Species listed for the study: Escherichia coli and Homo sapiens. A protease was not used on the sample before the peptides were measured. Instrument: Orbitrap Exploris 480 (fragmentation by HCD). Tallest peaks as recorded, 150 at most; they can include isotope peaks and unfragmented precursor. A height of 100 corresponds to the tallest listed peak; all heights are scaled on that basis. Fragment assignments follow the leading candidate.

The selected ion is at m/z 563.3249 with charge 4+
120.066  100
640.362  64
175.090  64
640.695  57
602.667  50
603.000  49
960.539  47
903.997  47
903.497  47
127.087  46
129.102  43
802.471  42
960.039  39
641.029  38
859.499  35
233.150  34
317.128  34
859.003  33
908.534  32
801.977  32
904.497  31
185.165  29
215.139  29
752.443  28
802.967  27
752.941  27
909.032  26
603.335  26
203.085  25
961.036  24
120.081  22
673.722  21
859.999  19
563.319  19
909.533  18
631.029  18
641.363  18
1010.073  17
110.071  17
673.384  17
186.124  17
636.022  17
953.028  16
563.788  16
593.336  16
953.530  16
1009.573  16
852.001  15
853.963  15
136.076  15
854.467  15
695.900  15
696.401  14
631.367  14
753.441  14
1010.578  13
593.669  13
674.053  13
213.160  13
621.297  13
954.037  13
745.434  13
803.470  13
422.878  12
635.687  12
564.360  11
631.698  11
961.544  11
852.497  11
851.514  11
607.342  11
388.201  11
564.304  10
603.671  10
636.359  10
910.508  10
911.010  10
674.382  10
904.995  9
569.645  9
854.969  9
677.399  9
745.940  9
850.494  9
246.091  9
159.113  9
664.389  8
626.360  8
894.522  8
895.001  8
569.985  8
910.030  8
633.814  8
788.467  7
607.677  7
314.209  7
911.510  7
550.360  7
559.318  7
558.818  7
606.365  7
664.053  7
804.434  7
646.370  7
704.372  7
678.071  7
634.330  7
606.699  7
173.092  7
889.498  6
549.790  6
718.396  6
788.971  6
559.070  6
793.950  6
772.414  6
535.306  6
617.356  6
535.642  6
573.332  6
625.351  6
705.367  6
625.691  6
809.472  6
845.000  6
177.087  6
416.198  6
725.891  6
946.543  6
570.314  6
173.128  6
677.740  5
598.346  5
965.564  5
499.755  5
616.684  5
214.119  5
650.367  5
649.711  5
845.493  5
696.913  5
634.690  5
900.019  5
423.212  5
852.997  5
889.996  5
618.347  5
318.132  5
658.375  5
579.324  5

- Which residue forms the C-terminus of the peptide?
  The residue is threonine (T).

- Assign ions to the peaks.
  120.066: y1 +T; 233.150: y2 +L; 203.085: b2 +AM; 317.128: b3 +N; 416.198: b4 +V; 804.434: b15++; 853.963: b16++ +V; 569.645: b16+++; 903.497: b17++ +V; 602.667: b17+++; 960.039: b18++ +I; 640.362: b18+++; 1009.573: b19++ +V; 673.384: b19+++; 215.139: y2-H2O; 314.209: y3-H2O; 175.090: a2; 388.201: a4; 558.818: precursor-H2O++++; 559.070: precursor-NH3++++; 185.165: internal VI-CO; 186.124: internal GK; 213.160: internal VI; 214.119: internal NV; 246.091: internal MN; 120.081: imm F; 318.132: b3 M+1; 559.318: precursor-NH3++++ M+1; 603.000: b17+++ M+1; 603.335: b17+++ M+2; 603.671: b17+++ M+3; 640.695: b18+++ M+1; 641.029: b18+++ M+2; 641.363: b18+++ M+3; 673.722: b19+++ M+1; 674.053: b19+++ M+2; 674.382: b19+++ M+3; 854.467: b16++ M+1; 854.969: b16++ M+2; 903.997: b17++ M+1; 904.497: b17++ M+2; 904.995: b17++ M+3; 960.539: b18++ M+1; 961.036: b18++ M+2; 961.544: b18++ M+3; 1010.073: b19++ M+1; 1010.578: b19++ M+2

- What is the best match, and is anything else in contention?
  AMNVGKARGFFKKGDVVIVLT
Confidence: almost certain

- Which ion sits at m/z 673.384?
  m/z 673.384 is b19+++: the first 19 residues (AMNVGKARGFFKKGDVVIV), charge 3+.

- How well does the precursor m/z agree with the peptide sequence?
  Error in ppm: -0.6 (calculated m/z 563.3252).